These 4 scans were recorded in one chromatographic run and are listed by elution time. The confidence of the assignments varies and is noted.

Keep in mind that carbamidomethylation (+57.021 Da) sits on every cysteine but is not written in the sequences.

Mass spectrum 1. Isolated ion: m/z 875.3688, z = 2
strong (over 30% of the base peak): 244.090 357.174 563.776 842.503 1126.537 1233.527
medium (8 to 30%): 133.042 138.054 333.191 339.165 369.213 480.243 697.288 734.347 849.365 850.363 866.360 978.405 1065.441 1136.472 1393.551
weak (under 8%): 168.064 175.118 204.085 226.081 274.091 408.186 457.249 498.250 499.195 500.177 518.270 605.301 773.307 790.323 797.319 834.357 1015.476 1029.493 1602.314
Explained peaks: 333.19: y_2; 518.27: y_4; 605.30: y_5; 734.35: y_6; 849.37: y_7; 978.41: y_8; 1065.44: y_9; 1136.47: y_10; 1233.53: y_11; 1393.55: y_12; 697.29: y_12²⁺; 244.09: b_2; 357.17: b_3; 226.08: b_2-H2O; 339.17: b_3-H2O; 499.20: b_4-H2O; 500.18: b_4-NH3; 866.36: parent-H2O²⁺; 133.04: C(cam) immonium
Leading candidate: QDICPASEDESGQWK
ID confidence: confident, 99%
Alternatives: -
Formula: C72H108N20O29S; Bond coverage: 11 of 14; Source protein: Glutamyl aminopeptidase (ENPEP, Q07075); Order not fixed by the main ion series: Q1-D2, G12-Q13, W14-K15

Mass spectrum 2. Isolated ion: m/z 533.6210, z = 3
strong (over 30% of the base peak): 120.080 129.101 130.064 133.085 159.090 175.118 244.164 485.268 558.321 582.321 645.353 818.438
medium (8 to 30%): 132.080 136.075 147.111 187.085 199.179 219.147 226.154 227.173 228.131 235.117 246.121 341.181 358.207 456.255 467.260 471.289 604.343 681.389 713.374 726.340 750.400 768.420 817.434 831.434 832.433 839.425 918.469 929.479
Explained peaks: 147.11: y_1; 244.16: y_2; 358.21: y_3; 471.29: y_4; 558.32: y_5; 645.35: y_6; 831.43: y_7; 918.47: y_8; 485.27: b_4; 582.32: b_5; 681.39: b_6; 768.42: b_7; 129.10: y_1-H2O; 226.15: y_2-H2O; 341.18: y_3-NH3; 467.26: b_4-H2O; 228.13: internal NL; 159.09: W immonium
Leading candidate: KNLEPVSWSSLNPK
ID confidence: confident, 99%
Alternatives: -
Formula: C72H115N19O22; Bond coverage: 10 of 13; Source protein: Ephrin-B1 (EFNB1, P98172); Order not fixed by the main ion series: K1-E4

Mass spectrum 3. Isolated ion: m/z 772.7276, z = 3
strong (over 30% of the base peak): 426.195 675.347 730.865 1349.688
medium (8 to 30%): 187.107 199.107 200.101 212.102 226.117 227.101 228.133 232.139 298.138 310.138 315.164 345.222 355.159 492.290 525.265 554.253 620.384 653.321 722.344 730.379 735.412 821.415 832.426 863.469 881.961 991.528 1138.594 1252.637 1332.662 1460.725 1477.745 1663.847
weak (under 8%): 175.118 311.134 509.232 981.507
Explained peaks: no assignments
Leading candidate: unidentified

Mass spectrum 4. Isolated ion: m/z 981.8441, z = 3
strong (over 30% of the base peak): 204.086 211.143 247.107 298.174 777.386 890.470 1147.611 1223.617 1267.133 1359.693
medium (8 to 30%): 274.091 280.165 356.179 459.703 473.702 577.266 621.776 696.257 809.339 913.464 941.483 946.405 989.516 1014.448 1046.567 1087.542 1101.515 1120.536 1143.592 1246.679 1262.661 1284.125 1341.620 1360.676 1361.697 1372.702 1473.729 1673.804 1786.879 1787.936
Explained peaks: 577.27: y_4; 777.39: y_6; 890.47: y_7; 1046.57: y_9; 1147.61: y_10; 1262.66: y_11; 1359.69: y_12; 1473.73: y_13; 1673.80: y_15; 1786.88: y_16; 1223.62: y_22²⁺; 1267.13: y_23²⁺; 298.17: b_3; 280.17: b_3-H2O; 211.14: internal PL
Leading candidate: VTPLSPPTNLHLEANPDTGVLTVSWER
ID confidence: confident, 99%
Alternatives: -
Formula: C131H207N35O42; Bond coverage: 13 of 26; Source protein: Fibronectin (FN1, P02751); Order not fixed by the main ion series: V1-P3, P6-H11, E13-A14, G19-V20, T22-V23, S24-R27

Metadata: Sample source (organism): Homo sapiens. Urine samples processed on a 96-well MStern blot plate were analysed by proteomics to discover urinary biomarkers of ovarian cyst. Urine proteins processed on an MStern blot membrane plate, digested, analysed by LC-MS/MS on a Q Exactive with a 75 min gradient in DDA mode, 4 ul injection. Fragment ions were generated by HCD.